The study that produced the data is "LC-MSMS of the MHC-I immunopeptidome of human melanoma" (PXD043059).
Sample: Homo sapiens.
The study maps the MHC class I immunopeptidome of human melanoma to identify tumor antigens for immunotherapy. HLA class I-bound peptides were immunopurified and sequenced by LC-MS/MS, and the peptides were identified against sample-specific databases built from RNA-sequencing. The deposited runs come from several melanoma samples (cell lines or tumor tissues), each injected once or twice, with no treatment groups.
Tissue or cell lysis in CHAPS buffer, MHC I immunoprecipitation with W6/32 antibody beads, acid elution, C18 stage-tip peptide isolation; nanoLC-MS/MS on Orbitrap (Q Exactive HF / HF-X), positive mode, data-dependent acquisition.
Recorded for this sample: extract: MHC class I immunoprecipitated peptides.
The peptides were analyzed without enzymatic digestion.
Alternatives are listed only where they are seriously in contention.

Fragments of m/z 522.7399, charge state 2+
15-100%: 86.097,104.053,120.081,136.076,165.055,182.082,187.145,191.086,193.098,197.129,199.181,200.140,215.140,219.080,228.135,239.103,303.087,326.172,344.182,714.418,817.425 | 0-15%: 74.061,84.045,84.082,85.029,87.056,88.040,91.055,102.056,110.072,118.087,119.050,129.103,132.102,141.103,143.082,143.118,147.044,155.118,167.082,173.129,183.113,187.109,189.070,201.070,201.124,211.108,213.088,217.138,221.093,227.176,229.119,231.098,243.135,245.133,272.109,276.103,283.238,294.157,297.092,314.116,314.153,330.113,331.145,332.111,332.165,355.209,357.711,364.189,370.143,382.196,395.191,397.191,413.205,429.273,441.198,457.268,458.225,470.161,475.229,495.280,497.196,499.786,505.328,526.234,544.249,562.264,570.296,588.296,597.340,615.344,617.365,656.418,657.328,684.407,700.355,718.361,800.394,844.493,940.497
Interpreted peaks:
- imm(T), 74.06
- imm(E-H2O), 84.05
- imm(L/I), 86.10
- imm(E), 102.06
- imm(M), 104.05
- imm(Y), 136.08
- y1, 182.08
- a2, 187.15
- b2-H2O, 197.13
- b2, 215.14
- y2-H2O, 221.09
- y2, 239.10
- int SMG, 276.10
- int IMS-H2O, 314.15
- b3-H2O, 326.17
- int IMS, 332.17
- b3, 344.18
- y3, 370.14
- a4, 429.27
- b4, 457.27
- b5-H2O, 570.30
- b6-H2O, 657.33
ID: LTEIMSMGY
Match probability: 90%
Runners-up: none close
Chemical formula: C45H73N9O15S2 | Calculated mass: 1043.4668 Da | Mass error: -1.4 ppm | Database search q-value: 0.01 | From protein: UV excision repair protein RAD23 homolog A (RAD23A, P54725) | Location: 167-175 | Species: Homo sapiens | Stretches of unproven order: L1-T2, M5-S6